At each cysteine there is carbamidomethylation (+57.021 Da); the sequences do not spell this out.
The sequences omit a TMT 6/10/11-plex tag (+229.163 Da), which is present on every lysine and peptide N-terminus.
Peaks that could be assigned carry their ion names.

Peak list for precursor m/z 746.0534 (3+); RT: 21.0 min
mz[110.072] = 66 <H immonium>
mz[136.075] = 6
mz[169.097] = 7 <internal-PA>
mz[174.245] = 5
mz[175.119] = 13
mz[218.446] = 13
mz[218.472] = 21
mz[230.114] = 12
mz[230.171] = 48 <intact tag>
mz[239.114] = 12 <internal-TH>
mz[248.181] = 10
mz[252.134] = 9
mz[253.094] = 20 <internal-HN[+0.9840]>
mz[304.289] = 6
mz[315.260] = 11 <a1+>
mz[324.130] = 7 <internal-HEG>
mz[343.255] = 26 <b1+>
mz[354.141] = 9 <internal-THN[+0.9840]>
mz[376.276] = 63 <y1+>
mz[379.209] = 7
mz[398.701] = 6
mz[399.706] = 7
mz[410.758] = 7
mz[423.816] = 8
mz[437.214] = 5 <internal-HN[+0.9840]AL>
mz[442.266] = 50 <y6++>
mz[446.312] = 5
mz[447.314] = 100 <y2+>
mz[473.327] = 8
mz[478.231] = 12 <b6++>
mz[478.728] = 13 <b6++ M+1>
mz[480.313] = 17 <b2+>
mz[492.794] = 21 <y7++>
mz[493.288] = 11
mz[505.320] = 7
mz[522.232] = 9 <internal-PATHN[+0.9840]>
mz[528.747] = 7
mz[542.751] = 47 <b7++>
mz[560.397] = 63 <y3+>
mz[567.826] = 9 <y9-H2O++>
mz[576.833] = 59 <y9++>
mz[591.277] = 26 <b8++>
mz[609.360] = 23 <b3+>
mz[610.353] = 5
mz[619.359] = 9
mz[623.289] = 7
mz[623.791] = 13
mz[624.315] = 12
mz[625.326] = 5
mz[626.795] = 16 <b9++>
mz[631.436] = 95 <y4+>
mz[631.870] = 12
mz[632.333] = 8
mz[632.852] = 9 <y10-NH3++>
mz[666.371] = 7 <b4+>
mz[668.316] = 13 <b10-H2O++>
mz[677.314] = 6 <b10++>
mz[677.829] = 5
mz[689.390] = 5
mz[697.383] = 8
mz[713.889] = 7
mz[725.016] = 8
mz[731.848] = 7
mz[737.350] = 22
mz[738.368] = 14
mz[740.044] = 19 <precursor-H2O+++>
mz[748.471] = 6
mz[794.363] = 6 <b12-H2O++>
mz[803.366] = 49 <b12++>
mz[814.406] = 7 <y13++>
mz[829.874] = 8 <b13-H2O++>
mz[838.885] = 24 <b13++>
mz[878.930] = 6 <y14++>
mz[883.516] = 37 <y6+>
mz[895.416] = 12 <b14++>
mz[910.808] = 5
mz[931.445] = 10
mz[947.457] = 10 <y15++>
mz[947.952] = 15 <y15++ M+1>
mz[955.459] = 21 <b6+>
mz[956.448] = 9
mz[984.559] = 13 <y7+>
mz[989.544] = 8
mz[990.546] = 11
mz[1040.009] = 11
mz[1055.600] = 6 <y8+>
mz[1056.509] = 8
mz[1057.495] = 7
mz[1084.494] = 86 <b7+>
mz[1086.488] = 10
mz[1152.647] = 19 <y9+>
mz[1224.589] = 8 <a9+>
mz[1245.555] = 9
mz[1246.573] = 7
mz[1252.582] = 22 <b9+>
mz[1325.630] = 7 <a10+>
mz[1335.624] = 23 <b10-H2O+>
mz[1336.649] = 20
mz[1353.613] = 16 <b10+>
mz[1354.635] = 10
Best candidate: IHEGCEEPATHN[+0.9840]ALAK, probability 98%
Modifications: deamidation on N12
Formula: C90[13C]8H156N24[15N]2O31S
Calculated monoisotopic mass: 2235.1360 Da
Precursor mass error: +1.1 ppm
Backbone bonds with an ion: 13 of 15
Source protein: Clathrin heavy chain 1 (Cltc, P11442)
Residues: 866-881
Taxon: Rattus norvegicus

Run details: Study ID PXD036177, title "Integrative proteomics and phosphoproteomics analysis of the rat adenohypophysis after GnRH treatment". Sampled organism(s): Rattus norvegicus. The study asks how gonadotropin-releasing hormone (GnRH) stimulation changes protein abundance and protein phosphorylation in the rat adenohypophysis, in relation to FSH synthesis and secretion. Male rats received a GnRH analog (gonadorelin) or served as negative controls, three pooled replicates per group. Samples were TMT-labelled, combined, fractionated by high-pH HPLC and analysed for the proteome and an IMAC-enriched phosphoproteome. Sample conditions: material: adenohypophysis; multiplexed conditions: negative control and GnRH (gonadorelin) treated. Proteins were proteolysed with trypsin. Acquired on Q Exactive HF with HCD.